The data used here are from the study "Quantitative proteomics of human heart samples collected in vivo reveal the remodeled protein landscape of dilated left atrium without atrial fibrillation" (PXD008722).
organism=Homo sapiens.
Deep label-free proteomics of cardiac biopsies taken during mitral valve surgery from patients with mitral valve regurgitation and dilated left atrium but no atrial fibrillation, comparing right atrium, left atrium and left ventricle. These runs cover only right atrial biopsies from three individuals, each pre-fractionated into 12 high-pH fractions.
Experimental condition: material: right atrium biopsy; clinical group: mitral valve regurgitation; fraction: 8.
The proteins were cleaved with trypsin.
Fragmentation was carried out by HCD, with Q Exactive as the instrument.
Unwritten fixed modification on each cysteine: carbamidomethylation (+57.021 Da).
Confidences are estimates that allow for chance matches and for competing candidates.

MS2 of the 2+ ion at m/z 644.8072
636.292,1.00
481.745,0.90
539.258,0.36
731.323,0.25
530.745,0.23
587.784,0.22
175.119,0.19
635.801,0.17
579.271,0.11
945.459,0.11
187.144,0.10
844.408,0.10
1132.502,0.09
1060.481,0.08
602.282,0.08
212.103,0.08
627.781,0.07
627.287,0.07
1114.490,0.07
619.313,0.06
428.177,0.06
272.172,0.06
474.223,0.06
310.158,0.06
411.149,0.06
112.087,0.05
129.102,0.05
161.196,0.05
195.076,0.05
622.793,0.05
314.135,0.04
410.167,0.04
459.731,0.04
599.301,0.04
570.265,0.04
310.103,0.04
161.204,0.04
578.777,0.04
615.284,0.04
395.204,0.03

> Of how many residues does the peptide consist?
A total of 10 residues.

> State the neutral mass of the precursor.
The expression (m/z − 1.00728) × 2 evaluates to 1287.600 Da.

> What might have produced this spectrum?
NPDTIEQCRR
Reliability: 99%

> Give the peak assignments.
112.087 Imm-R-NH3, 175.119 y1, 195.076 b2-NH3, 212.103 b2, 310.103 b3-NH3, 314.135 int PDT, 410.167 b4-H2O, 411.149 b4-NH3, 428.177 b4, 474.223 y3-NH3, 481.745 y7 2+, 530.745 y8-NH3 2+, 539.258 y8 2+, 578.777 y9-H2O 2+, 579.271 y9-NH3 2+, 587.784 y9 2+, 602.282 y4-NH3, 619.313 y4, 635.801 p-H2O 2+, 636.292 p-NH3 2+, 731.323 y5-NH3, 844.408 y6-NH3, 945.459 y7-NH3, 1060.481 y8-NH3, 1114.490 b9

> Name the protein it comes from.
Endoplasmic reticulum-Golgi intermediate compartment protein 3 (ERGIC3, Q9Y282), residues 175 to 184.

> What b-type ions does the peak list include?
b2, b4 and b9.

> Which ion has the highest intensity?
The ion observed at m/z 636.292 is p-NH3 2+. It represents the whole peptide after loss of ammonia.